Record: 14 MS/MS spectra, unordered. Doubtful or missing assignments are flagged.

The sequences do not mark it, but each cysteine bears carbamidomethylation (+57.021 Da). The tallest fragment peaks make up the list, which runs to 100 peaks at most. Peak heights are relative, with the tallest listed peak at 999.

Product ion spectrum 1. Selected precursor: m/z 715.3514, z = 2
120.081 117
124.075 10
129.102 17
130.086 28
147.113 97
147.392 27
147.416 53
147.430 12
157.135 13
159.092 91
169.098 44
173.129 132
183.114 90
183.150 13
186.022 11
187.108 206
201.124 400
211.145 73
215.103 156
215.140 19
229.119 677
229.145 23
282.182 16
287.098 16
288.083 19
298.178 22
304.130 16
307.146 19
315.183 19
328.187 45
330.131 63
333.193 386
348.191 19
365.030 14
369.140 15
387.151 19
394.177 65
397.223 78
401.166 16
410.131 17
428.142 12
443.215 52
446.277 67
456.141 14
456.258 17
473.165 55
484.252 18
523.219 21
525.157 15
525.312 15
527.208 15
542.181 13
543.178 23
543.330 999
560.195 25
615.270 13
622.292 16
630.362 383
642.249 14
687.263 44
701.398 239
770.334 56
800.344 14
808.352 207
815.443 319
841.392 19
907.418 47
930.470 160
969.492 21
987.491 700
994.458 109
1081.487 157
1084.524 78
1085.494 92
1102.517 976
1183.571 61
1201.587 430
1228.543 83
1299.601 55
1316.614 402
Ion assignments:
mz,ion
147.113,y1+ +K
333.193,y2+ +W
446.277,y3+ +L
543.330,y4+ +P
630.362,y5+ +S
701.398,y6+ +A
815.443,y7+ +N
930.470,y8+ +D
987.491,y9+ +G
1102.517,y10+ +N(deam)
1201.587,y11+ +V
1316.614,y12+ +D
229.119,b2+ +ID
328.187,b3+ +V
443.215,b4+ +N(deam)
800.344,b8+
129.102,y1-H2O+
130.086,y1-NH3+
315.183,y2-H2O+
1085.494,y10-NH3+
1183.571,y11-H2O+
201.124,a2+
183.150,int. PL-CO
187.108,int. DV-CO
211.145,int. PL
215.103,int. DV
287.098,int. GDN
288.083,int. N(deam)GD
298.178,int. SPL
330.131,int. DVN(deam)
387.151,int. DVN(deam)G
397.223,int. PLW
159.092,W immonium
Leading candidate: IDVN(deam)GDNASPLWK
P(correct): 99%
Could also be: -
Explained intensity: 79% | Backbone bonds with an ion: 12 of 12 | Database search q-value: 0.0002 | Protein: Glutathione peroxidase (LOC113505219, A0A7E5WTY5)

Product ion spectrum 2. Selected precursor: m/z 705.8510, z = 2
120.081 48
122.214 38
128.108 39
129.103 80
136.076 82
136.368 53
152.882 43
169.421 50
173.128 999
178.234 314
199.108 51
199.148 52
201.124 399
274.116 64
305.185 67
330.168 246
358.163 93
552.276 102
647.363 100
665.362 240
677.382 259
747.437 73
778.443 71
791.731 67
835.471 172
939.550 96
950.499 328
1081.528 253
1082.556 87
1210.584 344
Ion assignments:
mz,ion
305.185,y3+ +ASK
552.276,y5+ +W(kyn)G
665.362,y6+ +L
778.443,y7+ +L
835.471,y8+ +G
950.499,y9+ +D
1081.528,y10+ +M
1210.584,y11+ +E
201.124,b2+ +SI
330.168,b3+ +E
129.103,y1-H2O+
647.363,y6-H2O+
173.128,a2+
Leading candidate: SIEMDGLLW(kyn)GASK
P(correct): 85%
Could also be: -
Explained intensity: 69% | Backbone bonds with an ion: 8 of 12 | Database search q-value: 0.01 | Protein: Elongation factor 1-beta' (LOC113507643, A0A7E5WZM8)

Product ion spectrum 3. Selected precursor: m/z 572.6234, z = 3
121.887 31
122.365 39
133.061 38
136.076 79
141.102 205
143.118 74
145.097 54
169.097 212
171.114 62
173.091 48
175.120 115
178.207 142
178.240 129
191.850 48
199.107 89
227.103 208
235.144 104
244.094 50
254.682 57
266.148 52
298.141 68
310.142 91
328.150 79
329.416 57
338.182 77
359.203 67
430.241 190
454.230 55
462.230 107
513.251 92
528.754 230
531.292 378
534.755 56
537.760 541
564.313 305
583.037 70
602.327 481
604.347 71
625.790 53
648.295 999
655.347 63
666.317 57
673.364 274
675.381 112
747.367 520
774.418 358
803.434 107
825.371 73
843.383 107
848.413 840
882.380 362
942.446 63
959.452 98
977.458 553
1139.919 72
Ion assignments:
mz,ion
175.120,y1+ +R
359.203,y3+ +SP
430.241,y4+ +A
531.292,y5+ +T
266.148,y5++
602.327,y6+ +A
673.364,y7+ +A
774.418,y8+ +T
171.114,b2+ +VA
843.383,b10+
942.446,b11+ +V
655.347,y7-H2O+
825.371,b10-H2O+
143.118,a2+
244.094,int. AN(deam)G
Leading candidate: VAN(deam)GASSPSAVTAATASPR
P(correct): 90%
Could also be: -
Explained intensity: 25% | Backbone bonds with an ion: 9 of 18 | Protein: Uncharacterized protein LOC113493908 (LOC113493908, A0A7E5VHR1)

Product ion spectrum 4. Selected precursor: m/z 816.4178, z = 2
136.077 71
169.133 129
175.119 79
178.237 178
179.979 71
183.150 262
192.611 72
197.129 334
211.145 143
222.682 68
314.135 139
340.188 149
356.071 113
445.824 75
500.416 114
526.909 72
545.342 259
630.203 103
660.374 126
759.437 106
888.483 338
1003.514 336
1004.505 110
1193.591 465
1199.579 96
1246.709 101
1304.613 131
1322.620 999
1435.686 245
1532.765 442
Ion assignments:
mz,ion
175.119,y1+ +R
545.342,y5+
660.374,y6+ +D
759.437,y7+ +V
888.483,y8+ +E
1003.514,y9+ +D
1193.591,y10+ +W(kyn)
1322.620,y11+ +E
1435.686,y12+ +I
1532.765,y13+ +P
197.129,b2+ +VP
1304.613,y11-H2O+
169.133,a2+
183.150,int. PI-CO
211.145,int. PI
340.188,int. PIE
Leading candidate: VPIEW(kyn)DEVDVTAVR
P(correct): 90%
Could also be: -
Explained intensity: 77% | Backbone bonds with an ion: 10 of 13 | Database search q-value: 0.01

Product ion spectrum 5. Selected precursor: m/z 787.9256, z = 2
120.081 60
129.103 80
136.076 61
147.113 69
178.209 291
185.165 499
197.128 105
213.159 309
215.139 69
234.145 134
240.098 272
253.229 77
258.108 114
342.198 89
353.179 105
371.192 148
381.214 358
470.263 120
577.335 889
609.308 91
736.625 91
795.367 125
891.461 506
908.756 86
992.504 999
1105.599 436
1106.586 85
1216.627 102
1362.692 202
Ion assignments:
mz,ion
147.113,y1+ +K
234.145,y2+ +S
381.214,y3+ +F
577.335,y5+ +PV
891.461,y8+ +GQQ(deam)
992.504,y9+ +T
1105.599,y10+ +L
1362.692,y12+ +EQ
213.159,b2+ +VL
342.198,b3+ +E
470.263,b4+ +Q
129.103,y1-H2O+
1216.627,y11-NH3+
185.165,a2+
197.128,int. PV
215.139,int. LT
240.098,int. EQ-H2O
258.108,int. EQ
353.179,int. LEQ-H2O
371.192,int. LEQ
120.081,F immonium
Leading candidate: VLEQLTGQQ(deam)PVFSK
P(correct): 50%
Could also be: VLEQLTGQ(deam)QPVFSK [45%]
The fragments leave the site open.

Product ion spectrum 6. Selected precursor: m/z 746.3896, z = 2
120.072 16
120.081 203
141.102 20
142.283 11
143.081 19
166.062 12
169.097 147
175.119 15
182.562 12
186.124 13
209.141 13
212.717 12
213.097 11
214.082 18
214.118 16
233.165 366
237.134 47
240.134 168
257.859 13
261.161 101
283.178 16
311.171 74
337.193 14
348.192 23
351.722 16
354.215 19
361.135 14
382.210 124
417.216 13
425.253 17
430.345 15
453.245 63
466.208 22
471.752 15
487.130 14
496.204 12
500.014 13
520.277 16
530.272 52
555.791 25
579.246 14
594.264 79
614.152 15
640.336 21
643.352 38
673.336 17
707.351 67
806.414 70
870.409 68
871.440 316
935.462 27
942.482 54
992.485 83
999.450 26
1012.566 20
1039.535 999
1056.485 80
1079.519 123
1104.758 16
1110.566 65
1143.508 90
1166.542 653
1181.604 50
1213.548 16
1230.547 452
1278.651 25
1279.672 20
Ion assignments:
mz,ion
175.119,y1+ +R
673.336,y6+
871.440,y8+ +PT
942.482,y9+ +A
471.752,y9++
1039.535,y10+ +P
520.277,y10++
1110.566,y11+ +A
555.791,y11++
1181.604,y12+ +A
1278.651,y13+ +P
143.081,b2+ +AA
214.118,b3+ +A
311.171,b4+ +P
382.210,b5+ +A
453.245,b6+ +A
186.124,a3+
283.178,a4+
354.215,a5+
425.253,a6+
240.134,int. AAP
Leading candidate: AAAPAAPAPTAAW(ox)GPR
P(correct): 60%
Could also be: AAAPAAPAPTAAWGP(ox)R [10%]
The fragments leave the site open.

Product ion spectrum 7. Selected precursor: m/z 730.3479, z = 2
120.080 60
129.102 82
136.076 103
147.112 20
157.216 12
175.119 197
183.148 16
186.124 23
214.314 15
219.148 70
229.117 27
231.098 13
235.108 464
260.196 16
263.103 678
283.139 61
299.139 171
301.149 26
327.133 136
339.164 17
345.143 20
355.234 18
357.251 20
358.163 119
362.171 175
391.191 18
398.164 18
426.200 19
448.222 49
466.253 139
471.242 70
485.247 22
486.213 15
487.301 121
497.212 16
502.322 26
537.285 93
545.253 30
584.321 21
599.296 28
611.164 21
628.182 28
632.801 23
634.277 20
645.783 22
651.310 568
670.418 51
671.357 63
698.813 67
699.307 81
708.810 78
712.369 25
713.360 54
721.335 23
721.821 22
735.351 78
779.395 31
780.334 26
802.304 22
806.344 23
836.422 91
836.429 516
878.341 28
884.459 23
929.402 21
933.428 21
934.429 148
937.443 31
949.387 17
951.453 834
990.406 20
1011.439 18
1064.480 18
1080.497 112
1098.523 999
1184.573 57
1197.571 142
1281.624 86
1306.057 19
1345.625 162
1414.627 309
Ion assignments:
mz,ion
175.119,y1+ +R
391.191,y3+ +TD
651.310,y5+ +PY
779.395,y6+ +K
836.429,y7+ +G
951.453,y8+ +N(deam)
1098.523,y9+ +F
599.296,y10++ +V
263.103,b2+ +DF
362.171,b3+ +V
634.277,y5-NH3+
934.429,y8-NH3+
235.108,a2+
721.335,parent-H2O++
186.124,int. GK
301.149,int. N(deam)GK
448.222,int. FN(deam)GK
120.080,F immonium
136.076,Y immonium
Leading candidate: DFVFN(deam)GKPYTDR
P(correct): 99%
Could also be: -
Explained intensity: 60% | Backbone bonds with an ion: 8 of 11 | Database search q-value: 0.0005 | Protein: Uncharacterized protein LOC113496960 (LOC113496960, A0A7E5VV66)

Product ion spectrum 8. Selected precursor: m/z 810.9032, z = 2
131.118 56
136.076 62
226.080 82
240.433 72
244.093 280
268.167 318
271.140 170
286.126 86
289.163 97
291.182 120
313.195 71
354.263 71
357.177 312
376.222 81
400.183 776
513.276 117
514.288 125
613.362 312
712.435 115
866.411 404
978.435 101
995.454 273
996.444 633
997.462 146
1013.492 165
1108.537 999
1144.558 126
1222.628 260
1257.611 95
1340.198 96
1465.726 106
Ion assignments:
mz,ion
289.163,y2+ +NR
866.411,y7+
995.454,y8+ +E
1108.537,y9+ +L
271.140,b2+ +(carb)-LN
400.183,b3+ +E
978.435,y8-NH3+
226.080,int. NE-H2O
244.093,int. NE
357.177,int. NEL
Leading candidate: (carb)-LNELLETSNFQNR
P(correct): 85%
Could also be: -
Explained intensity: 52% | Backbone bonds with an ion: 6 of 12 | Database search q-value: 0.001

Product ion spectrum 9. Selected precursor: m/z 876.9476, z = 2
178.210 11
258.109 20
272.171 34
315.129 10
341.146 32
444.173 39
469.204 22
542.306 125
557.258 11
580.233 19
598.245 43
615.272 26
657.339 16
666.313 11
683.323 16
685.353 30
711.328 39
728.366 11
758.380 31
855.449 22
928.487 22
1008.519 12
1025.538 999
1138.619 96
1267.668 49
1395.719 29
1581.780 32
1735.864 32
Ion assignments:
mz,ion
272.171,y2+ +PR
542.306,y5+ +GNV
657.339,y6+ +D
758.380,y7+ +T
928.487,y9+ +GL
1025.538,y10+ +P
1138.619,y11+ +I
1267.668,y12+ +E
1395.719,y13+ +Q
1581.780,y15+ +GE
615.272,b5+
728.366,b6+ +I
1008.519,y10-NH3+
341.146,b3-NH3+
469.204,b4-NH3+
598.245,b5-NH3+
711.328,b6-NH3+
683.323,b13-NH3++
258.109,int. EQ
315.129,int. GEQ
444.173,int. GEQE
Leading candidate: (carb)-KGEQEIPGLTDGNVPR
P(correct): 90%
Could also be: -
Explained intensity: 93% | Backbone bonds with an ion: 10 of 15 | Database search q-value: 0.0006

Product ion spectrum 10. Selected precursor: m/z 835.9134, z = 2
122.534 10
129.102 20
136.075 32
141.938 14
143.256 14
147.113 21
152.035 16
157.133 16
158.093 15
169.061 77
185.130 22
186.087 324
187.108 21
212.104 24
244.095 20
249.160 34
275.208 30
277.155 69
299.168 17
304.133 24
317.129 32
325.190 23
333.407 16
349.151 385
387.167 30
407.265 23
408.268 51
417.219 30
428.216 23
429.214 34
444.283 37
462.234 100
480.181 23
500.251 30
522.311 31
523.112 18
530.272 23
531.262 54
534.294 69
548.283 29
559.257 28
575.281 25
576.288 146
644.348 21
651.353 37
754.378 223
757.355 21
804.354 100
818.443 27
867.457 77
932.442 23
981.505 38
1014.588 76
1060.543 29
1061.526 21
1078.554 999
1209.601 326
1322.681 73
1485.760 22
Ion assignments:
mz,ion
147.113,y1+ +K
275.208,y2+ +K
534.294,y5+ +GSN(deam)
754.378,y7+ +GY
867.457,y8+ +I
981.505,y9+ +N
1078.554,y10+ +P
1209.601,y11+ +M
1322.681,y12+ +L
1485.760,y13+ +Y
186.087,b2+ +GQ
349.151,b3+ +Y
462.234,b4+ +L
129.102,y1-H2O+
1060.543,y10-H2O+
1061.526,y10-NH3+
531.262,y10-NH3++
169.061,b2-NH3+
158.093,a2+
212.104,int. PN
249.160,int. YL-CO
277.155,int. YL
325.190,int. PNI
136.075,Y immonium
Leading candidate: GQYLMPNIGYGSN(deam)KK
P(correct): 90%
Could also be: -
Explained intensity: 74% | Backbone bonds with an ion: 10 of 14 | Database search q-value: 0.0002

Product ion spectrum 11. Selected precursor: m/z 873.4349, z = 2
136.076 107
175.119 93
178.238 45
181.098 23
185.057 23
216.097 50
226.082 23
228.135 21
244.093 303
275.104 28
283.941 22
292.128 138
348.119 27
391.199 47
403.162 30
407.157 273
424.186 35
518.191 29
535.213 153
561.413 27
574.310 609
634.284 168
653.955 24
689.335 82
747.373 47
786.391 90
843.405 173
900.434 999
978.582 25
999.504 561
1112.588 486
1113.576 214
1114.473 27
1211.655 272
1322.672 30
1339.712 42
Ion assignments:
mz,ion
175.119,y1+ +R
574.310,y4+ +NWV
689.335,y5+ +N(deam)
786.391,y6+ +P
843.405,y7+ +G
900.434,y8+ +G
999.504,y9+ +V
1112.588,y10+ +L
1211.655,y11+ +V
1339.712,y12+ +Q
244.093,b2+ +NE
407.157,b3+ +Y
535.213,b4+ +Q
634.284,b5+ +V
747.373,b6+ +L
226.082,b2-H2O+
518.191,b4-NH3+
216.097,a2+
228.135,int. QV
292.128,int. YQ
391.199,int. YQV
136.076,Y immonium
Leading candidate: NEYQVLVGGPN(deam)NWVR
P(correct): 90%
Could also be: NEYQVLVGGPNN(deam)WVR [5%]
The fragments leave the site open.
Explained intensity: 89% | Backbone bonds with an ion: 11 of 14 | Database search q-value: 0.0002 | Protein: Uncharacterized protein LOC113496986 isoform X1 (LOC113496986, A0A7E5VV43)

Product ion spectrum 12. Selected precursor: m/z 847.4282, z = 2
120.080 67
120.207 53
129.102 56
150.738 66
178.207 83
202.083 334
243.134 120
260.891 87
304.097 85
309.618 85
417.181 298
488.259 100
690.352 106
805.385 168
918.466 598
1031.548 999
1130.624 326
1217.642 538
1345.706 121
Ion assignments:
mz,ion
690.352,y6+
805.385,y7+ +N(deam)
918.466,y8+ +I
1031.548,y9+ +I
1130.624,y10+ +V
1217.642,y11+ +S
1345.706,y12+ +Q
202.083,b2+ +SN
120.080,F immonium
Leading candidate: SNFQSVIIN(deam)SNNSLR
P(correct): 90%
Could also be: -
Explained intensity: 76% | Backbone bonds with an ion: 8 of 14 | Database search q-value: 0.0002

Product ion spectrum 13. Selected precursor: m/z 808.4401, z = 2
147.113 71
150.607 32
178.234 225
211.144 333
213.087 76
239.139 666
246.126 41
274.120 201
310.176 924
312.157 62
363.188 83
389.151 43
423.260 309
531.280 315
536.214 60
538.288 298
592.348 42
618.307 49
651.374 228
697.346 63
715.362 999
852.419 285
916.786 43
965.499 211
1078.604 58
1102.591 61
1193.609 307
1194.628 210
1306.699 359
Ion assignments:
mz,ion
147.113,y1+ +K
363.188,y3+ +SE
531.280,y5+ +PA
618.307,y6+ +S
715.362,y7+ +P
852.419,y8+ +H
965.499,y9+ +L
1193.609,y11+ +DL
1306.699,y12+ +I
239.139,b2+ +(fo)-PL
310.176,b3+ +A
423.260,b4+ +I
538.288,b5+ +D
651.374,b6+ +L
697.346,y7-H2O+
211.144,a2+
Leading candidate: (fo)-PLAIDLLHPSPASEK
P(correct): 90%
Could also be: -
Explained intensity: 83% | Backbone bonds with an ion: 11 of 14 | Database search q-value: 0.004 | Protein: 40S ribosomal protein S27 (LOC118278112, Q962Q3)

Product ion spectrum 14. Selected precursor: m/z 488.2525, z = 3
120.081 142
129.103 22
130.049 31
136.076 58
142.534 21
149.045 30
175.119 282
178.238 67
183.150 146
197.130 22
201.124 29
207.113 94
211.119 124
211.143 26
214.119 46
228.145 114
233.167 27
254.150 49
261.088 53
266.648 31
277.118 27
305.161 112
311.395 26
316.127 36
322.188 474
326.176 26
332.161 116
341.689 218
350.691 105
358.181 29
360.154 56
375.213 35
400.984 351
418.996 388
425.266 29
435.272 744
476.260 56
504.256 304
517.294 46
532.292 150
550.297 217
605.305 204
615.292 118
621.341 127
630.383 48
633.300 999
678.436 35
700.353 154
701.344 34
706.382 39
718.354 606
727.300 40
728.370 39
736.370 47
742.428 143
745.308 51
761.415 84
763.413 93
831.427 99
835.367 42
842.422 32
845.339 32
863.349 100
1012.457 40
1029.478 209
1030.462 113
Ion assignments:
mz,ion
175.119,y1+ +R
322.188,y2+ +F
435.272,y3+ +L
550.297,y4+ +D
621.341,y5+ +A
228.145,b2+ +AR
375.213,b3+ +F
504.256,b4+ +E
615.292,b5+ +E(-h2o)
728.370,b6+ +L
842.422,b7+ +N
305.161,y2-NH3+
532.292,y4-H2O+
266.648,y4-H2O++
718.354,y6-NH3+
831.427,y7-NH3+
211.119,b2-NH3+
358.181,b3-NH3+
476.260,a4+
277.118,int. FE
120.081,F immonium
Leading candidate: ARFEE(-h2o)LNADLFR
P(correct): 60%
Could also be: -

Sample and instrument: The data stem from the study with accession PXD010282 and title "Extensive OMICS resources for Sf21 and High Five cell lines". Species in the dataset: Spodoptera frugiperda and Trichoplusia ni. Proteolytic enzyme: trypsin. The peak lists were processed by MaxQuant, which moves fragments of known charge to their 1+ m/z.